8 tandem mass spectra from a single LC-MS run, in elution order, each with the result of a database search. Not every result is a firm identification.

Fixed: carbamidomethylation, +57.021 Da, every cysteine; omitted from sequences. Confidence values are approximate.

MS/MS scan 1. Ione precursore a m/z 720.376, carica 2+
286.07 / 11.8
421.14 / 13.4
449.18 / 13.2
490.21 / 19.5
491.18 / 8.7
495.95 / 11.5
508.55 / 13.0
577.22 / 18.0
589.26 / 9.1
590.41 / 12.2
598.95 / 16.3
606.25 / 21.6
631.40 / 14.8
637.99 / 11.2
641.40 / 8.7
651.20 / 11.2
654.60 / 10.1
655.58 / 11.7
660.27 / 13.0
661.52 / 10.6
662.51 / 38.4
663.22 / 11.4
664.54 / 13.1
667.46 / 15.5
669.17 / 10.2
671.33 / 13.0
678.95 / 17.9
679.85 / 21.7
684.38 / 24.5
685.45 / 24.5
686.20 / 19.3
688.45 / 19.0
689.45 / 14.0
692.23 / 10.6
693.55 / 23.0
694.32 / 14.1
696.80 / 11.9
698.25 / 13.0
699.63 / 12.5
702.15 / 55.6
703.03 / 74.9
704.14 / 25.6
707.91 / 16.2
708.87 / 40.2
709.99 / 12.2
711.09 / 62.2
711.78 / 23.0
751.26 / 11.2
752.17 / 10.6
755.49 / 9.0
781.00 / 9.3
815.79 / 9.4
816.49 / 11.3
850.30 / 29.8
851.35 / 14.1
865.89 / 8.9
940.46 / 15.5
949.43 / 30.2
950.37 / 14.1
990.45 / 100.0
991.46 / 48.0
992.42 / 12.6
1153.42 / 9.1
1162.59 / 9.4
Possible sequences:
#1 LYNVVVDTETTGK via the M+1 peak (prob. 0.55)
Assignments: 490.21 (b4), 491.18 (b4 iso1), 589.26 (b5), 671.33 (b6-NH3), 688.45 (b6), 711.09 (prec-H2O²⁺), 751.26 (y7), 850.30 (y8), 851.35 (y8 iso1), 949.43 (y9), 950.37 (y9 iso1), 1162.59 (y11)

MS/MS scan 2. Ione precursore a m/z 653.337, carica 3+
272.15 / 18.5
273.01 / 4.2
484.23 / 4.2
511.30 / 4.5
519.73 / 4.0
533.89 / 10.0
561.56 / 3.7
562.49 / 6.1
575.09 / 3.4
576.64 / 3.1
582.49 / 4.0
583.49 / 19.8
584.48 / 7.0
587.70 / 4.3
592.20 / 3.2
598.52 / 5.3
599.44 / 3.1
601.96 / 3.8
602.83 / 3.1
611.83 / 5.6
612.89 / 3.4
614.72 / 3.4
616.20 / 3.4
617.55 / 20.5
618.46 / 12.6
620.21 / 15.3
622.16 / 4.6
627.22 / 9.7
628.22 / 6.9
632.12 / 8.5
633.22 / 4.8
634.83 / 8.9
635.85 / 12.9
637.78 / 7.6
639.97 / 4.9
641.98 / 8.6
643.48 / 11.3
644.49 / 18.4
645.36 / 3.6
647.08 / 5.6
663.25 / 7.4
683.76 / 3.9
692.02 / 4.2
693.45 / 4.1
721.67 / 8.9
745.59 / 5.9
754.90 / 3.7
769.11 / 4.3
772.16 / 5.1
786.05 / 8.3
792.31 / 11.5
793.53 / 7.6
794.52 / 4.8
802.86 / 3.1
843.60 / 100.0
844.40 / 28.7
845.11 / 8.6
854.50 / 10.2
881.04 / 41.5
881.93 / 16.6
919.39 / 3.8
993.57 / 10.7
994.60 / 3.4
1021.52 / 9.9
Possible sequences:
#1 VPPRPPGFAFVEFEDPR via the M+1 peak (prob. 0.99)
Matched intensity: 43%
Assignments: 272.15 (y2), 519.73 (y8²⁺), 533.89 (b10²⁺), 583.49 (b11²⁺), 627.22 (b6-NH3), 644.49 (b6), 663.25 (y5), 721.67 (b13²⁺), 786.05 (b14²⁺), 792.31 (y6), 843.60 (b15²⁺), 881.04 (y15²⁺), 919.39 (b9)

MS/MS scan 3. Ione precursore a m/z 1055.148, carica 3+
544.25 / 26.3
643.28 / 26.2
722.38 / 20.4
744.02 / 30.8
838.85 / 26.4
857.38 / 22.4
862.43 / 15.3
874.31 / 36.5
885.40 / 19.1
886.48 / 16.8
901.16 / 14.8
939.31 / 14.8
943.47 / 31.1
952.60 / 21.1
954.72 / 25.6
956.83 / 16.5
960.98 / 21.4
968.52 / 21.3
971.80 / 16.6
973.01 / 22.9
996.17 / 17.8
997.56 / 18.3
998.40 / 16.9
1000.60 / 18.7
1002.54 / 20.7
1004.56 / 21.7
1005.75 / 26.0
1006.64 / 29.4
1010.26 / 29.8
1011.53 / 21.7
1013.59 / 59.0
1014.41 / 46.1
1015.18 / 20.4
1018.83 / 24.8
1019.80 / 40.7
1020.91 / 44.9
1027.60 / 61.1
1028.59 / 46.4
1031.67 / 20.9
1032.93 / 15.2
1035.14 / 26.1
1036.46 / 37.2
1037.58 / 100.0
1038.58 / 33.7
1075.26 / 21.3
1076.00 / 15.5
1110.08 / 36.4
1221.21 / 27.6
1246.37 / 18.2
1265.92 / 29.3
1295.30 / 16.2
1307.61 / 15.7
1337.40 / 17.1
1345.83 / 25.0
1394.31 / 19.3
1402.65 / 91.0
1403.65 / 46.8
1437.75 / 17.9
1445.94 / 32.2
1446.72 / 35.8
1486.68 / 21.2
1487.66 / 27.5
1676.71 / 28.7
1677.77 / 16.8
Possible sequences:
#1 RYPNAEIVWCQEEPMNMGAYSYISPR via the M+2 peak (prob. 0.45)
#2 RYPNAEIVWCQ(deam)EEPMNMGAYSYISPR via the M+1 peak (prob. 0.20)
#3 RYPN(deam)AEIVWCQEEPMNMGAYSYISPR via the M+1 peak (prob. 0.15)
#4 RYPNAEIVWCQEEPMN(deam)MGAYSYISPR via the M+1 peak (prob. 0.05)
The extra dalton could be deamidation or an isotope peak.
Assignments for the first candidate: 722.38 (y6), 744.02 (y13²⁺), 838.85 (b13²⁺), 885.40 (y7), 943.47 (b8), 952.60 (b15²⁺), 1000.60 (b16-H2O²⁺), 1013.59 (y9), 1014.41 (y9 iso1), 1075.26 (b17²⁺), 1110.08 (y18²⁺), 1345.83 (b22²⁺), 1445.94 (b24²⁺), 1486.68 (y13)

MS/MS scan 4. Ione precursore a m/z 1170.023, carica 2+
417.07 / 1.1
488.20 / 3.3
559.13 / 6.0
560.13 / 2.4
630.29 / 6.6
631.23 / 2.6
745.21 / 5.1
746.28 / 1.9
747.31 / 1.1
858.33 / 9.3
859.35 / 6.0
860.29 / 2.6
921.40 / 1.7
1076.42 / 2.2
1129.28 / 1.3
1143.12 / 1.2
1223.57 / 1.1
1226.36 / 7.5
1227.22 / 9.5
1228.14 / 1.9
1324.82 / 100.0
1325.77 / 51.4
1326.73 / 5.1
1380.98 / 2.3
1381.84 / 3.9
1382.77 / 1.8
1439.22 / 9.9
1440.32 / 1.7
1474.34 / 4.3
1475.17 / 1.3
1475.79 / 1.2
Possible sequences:
#1 YSGDTPYSLMFGPDICGTQTK via the M+1 peak (prob. 0.60)
Assignments: 1076.42 (y10)

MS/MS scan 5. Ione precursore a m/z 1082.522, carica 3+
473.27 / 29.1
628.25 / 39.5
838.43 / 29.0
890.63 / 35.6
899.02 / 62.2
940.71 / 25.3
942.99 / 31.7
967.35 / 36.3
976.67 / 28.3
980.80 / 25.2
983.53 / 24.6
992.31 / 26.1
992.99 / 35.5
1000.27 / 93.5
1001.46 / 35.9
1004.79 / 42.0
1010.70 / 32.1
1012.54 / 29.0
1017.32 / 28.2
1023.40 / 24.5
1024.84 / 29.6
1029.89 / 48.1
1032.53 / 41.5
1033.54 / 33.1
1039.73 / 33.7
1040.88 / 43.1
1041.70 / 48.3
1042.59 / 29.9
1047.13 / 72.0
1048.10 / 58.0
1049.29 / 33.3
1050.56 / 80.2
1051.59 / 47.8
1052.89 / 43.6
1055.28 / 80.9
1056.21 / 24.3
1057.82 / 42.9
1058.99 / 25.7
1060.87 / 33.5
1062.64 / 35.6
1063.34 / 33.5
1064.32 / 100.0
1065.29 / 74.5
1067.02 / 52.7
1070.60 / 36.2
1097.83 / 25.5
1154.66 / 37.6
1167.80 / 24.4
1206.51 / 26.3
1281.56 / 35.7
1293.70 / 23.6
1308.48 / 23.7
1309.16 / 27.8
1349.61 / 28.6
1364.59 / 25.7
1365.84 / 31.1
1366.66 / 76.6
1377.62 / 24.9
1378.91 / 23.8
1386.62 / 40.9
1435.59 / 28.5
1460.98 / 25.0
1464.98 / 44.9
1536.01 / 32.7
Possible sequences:
#1 LDDHFPLVIWQTGSGTQSNM(ox)N(deam)ANEVIANR via the M+1 peak (prob. 0.45)
#2 LDDHFPLVIWQTGSGTQSNM(ox)NAN(deam)EVIANR via the M+1 peak (prob. 0.30)
#3 LDDHFPLVIWQTGSGTQSN(deam)M(ox)NANEVIANR via the M+1 peak (prob. 0.05)
Assignments for the first candidate: 473.27 (y4), 628.25 (b5), 838.43 (b7), 890.63 (y17²⁺), 992.31 (b18²⁺), 1004.79 (y19²⁺), 1050.56 (b9), 1051.59 (b9 iso1), 1097.83 (y20²⁺), 1154.66 (y21²⁺), 1206.51 (b22-H2O²⁺), 1309.16 (y24²⁺), 1349.61 (y12), 1364.59 (b11), 1377.62 (b25-H2O²⁺), 1386.62 (b25²⁺), 1536.01 (b28²⁺)

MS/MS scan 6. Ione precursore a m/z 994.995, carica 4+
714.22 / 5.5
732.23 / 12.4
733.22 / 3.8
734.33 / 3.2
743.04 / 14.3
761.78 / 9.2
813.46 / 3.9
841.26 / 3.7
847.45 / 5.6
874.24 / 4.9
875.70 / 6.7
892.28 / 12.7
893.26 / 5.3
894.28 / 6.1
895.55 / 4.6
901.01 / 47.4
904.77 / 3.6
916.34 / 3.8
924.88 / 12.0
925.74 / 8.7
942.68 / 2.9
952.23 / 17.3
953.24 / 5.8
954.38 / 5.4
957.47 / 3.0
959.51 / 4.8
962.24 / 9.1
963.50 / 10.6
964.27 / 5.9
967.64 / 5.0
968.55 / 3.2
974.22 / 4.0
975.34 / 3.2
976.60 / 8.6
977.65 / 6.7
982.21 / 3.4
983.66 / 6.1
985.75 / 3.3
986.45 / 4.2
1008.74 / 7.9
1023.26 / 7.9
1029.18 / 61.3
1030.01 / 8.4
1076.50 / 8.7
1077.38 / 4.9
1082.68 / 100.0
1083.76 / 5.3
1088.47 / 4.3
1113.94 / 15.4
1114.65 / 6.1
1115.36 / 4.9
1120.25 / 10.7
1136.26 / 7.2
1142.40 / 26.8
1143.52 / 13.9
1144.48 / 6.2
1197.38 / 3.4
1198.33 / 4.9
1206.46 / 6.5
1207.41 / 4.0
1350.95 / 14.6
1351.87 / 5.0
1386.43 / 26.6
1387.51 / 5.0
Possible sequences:
#1 DGMDEAICPVDSFQQGPILDDEINQAIVRPLVHGVK via the M+1 peak (prob. 0.90)
Matched intensity: 46%
Assignments: 732.23 (b7), 733.22 (b7 iso1), 743.04 (y20³⁺), 761.78 (y21³⁺), 892.28 (b8), 893.26 (b8 iso1), 952.23 (y17²⁺), 1008.74 (y18²⁺), 1029.18 (y28³⁺), 1082.68 (y29³⁺), 1088.47 (b10), 1113.94 (y20²⁺), 1120.25 (y30³⁺), 1142.40 (y21²⁺)

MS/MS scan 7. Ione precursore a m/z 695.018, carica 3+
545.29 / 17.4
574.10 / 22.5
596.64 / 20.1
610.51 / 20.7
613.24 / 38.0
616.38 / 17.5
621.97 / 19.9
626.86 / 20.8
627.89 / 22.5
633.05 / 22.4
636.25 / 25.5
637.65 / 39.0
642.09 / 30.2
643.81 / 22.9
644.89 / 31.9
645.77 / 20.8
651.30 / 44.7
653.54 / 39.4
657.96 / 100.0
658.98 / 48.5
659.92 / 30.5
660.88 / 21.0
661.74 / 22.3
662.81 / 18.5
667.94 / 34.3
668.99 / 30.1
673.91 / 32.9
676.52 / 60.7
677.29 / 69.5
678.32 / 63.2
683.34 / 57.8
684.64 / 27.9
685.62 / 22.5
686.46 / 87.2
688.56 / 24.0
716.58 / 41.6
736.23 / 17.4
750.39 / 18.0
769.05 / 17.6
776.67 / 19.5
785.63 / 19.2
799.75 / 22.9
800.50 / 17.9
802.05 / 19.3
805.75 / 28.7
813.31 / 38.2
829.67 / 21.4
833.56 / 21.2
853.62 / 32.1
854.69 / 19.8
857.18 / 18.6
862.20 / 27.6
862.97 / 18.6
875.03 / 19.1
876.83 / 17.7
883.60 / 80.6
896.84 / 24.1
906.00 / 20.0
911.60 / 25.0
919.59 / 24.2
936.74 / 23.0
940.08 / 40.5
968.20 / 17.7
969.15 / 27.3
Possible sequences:
#1 NMIIMPEM(ox)IGSVVGIYNGK via the M+1 peak (prob. 0.25)
Assignments: 651.30 (y6), 716.58 (b13²⁺), 750.39 (y7), 940.08 (b17²⁺)

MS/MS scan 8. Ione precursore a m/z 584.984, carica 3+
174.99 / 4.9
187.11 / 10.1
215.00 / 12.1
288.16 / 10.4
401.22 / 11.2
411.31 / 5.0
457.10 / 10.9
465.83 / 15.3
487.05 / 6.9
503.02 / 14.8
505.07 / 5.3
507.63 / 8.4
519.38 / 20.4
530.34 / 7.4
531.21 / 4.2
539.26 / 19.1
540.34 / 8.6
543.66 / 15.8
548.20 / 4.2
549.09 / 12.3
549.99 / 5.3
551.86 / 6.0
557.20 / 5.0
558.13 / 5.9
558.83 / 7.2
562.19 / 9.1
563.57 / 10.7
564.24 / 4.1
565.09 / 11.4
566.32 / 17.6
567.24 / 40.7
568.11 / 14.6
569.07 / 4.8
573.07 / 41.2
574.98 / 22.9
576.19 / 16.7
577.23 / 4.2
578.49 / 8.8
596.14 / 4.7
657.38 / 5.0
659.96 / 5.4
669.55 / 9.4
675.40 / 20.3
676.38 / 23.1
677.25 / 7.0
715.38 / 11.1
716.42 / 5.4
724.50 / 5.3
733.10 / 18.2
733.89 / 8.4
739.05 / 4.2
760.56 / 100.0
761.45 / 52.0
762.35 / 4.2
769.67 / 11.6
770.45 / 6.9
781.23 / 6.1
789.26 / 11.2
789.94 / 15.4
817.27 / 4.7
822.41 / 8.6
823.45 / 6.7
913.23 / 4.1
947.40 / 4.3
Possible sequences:
#1 TLAEFLFNTENALIR via the M+1 peak (prob. 0.99)
Matched intensity: 45%
Assignments: 174.99 (y1), 187.11 (a2), 215.00 (b2), 288.16 (y2), 401.22 (y3), 465.83 (y8²⁺), 519.38 (b9²⁺), 539.26 (y9²⁺), 562.19 (b5), 574.98 (b10-H2O²⁺), 657.38 (b6-H2O), 669.55 (y11²⁺), 675.40 (b6), 676.38 (b12²⁺), 715.38 (y6), 716.42 (y6 iso1), 733.10 (b13²⁺), 760.56 (y13-H2O²⁺), 769.67 (y13²⁺), 789.26 (b14²⁺), 822.41 (b7)

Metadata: Protease for the digest: trypsin. Fragmentation method: CID. Fragment m/z values are accurate only to about 0.5.